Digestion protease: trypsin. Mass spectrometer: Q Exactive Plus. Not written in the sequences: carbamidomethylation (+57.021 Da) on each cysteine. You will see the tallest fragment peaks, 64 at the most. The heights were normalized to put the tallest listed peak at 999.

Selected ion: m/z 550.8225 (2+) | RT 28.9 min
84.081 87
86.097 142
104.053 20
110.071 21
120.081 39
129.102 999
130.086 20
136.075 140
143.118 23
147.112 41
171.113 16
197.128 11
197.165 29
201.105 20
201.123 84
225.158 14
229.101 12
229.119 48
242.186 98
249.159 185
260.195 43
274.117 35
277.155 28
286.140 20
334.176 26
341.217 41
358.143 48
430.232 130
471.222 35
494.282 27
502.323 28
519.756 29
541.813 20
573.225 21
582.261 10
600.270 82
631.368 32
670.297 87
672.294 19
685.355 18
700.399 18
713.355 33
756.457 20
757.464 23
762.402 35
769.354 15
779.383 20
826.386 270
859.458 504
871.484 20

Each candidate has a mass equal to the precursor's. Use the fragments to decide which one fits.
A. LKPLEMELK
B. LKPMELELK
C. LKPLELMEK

B - LKPMELELK. b and y ions matched in the spectrum: 7 for A, 9 for B and 6 for C.

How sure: very strong, 99%
Peak labels: y1 at 147.112, y2 at 260.195, y4 at 502.323, y5 at 631.368, y6 at 762.402, y7 at 859.458, y7^2 at 430.232, y8^2 at 494.282, b2 at 242.186, y1-H2O at 129.102, y1-NH3 at 130.086, b2-NH3 at 225.158, parent-H2O^2 at 541.813, int. PME at 358.143, int. PMEL at 471.222, int. PMELE at 600.270, int. PMELEL at 713.355, immonium K-NH3 at 84.081, immonium L/I at 86.097, immonium M at 104.053